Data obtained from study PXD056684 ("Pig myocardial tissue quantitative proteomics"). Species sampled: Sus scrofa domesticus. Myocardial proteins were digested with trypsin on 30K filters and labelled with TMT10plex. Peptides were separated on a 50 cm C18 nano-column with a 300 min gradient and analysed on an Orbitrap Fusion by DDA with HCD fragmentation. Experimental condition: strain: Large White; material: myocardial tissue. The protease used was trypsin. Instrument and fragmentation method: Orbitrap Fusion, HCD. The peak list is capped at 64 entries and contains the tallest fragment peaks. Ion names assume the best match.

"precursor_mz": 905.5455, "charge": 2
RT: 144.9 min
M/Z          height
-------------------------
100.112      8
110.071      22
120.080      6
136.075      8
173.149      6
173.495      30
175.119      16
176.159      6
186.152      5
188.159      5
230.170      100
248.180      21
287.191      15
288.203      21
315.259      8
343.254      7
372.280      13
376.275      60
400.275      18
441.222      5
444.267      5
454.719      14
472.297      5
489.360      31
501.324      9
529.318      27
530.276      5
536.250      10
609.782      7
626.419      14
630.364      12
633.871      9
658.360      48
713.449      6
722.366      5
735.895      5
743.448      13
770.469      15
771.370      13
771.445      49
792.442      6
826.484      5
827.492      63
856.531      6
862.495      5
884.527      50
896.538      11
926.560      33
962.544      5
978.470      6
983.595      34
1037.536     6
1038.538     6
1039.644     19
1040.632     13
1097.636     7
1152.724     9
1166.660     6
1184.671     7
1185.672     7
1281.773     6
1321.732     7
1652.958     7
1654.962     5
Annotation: y1 (376.275), y2 (489.360), y3 (626.419), y4 (713.449), y5 (770.469), y6 (827.492), y7 (926.560), y8 (1039.644), y9 (1152.724), y10 (1281.773), b1 (287.191), b2 (400.275), b3 (529.318), b4 (658.360), b5 (771.445), b6 (884.527), b7 (983.595), b9 (1097.636), b10 (1184.671), b11 (1321.732), b10-18 (1166.660), a2 (372.280), a3 (501.324), a4 (630.364), a5 (743.448), a6 (856.531), precursor-18(2+) (896.538), imm H (110.071), tag ion (230.170), b10 13C (1185.672)
Interpretation: [TMT6plex]-GLEELLVGGSHLK[TMT6plex]
How sure: 0.99
Modified residues: a TMT 6/10/11-plex tag on the N-terminus and a TMT 6/10/11-plex tag on K13 | Elemental formula: C76[13C]8H142N18[15N]2O23 | Error: -0.1 ppm | Intensity explained: 71% | Cleavages seen: 12 of 12 | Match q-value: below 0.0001